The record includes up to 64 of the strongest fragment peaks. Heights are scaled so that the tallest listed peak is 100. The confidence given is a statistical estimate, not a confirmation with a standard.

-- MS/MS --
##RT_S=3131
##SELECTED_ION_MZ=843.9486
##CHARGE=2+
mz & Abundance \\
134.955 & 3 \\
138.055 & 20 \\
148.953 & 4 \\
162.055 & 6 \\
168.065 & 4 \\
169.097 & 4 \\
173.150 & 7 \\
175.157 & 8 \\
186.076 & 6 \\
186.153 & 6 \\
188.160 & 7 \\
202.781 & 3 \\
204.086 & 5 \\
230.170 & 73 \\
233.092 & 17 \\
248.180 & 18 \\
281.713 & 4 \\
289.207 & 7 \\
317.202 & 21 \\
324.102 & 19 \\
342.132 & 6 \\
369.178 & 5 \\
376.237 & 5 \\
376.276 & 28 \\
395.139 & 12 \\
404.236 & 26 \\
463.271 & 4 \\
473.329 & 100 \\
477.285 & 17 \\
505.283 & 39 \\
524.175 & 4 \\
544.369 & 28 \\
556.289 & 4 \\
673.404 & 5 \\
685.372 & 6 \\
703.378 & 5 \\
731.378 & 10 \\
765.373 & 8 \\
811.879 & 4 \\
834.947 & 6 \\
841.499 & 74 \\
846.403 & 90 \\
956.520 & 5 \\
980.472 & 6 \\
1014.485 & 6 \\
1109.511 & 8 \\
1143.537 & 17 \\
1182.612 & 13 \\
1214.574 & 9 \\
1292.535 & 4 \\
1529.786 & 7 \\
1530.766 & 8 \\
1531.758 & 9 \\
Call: (+229.16)-SSTPEDPAEAPK(+229.16)
ID confidence: 99%
PTMs: a TMT 6/10/11-plex tag on the N-terminus and a TMT 6/10/11-plex tag on K12
Molecular formula: C67[13C]8H121N15[15N]2O26
Monoisotopic mass: 1685.8878 Da
Cleavages seen: 9 of 11
From protein: Brevican core protein (BCAN, A0A8C0T5U2)
Residues: 426-437
Identified fragments: int. PA = 169.097, tag ion = 230.170, a(1) = 289.207, b(1) = 317.202, int. PED = 342.132, int. PAEA = 369.178, a(2) = 376.237, y(1) = 376.276, b(2) = 404.236, y(2) = 473.329, a(3) = 477.285, b(3) = 505.283, y(3) = 544.369, y(4) = 673.404, a(5) = 703.378, b(5) = 731.378, p-H2O++ = 834.947, y(6) = 841.499, b(6) = 846.403, y(7) = 956.520, b(8) = 1014.485, b(9) = 1143.537, y(9) = 1182.612, b(10) = 1214.574

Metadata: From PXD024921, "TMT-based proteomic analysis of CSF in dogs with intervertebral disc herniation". The sample originates from Canis lupus familiaris. Recorded for this sample: material: cerebrospinal fluid; multiplexed groups: intervertebral disc herniation and healthy control, with pooled internal standard. The proteins were cleaved with trypsin. Mass spectrometer: Q Exactive Plus.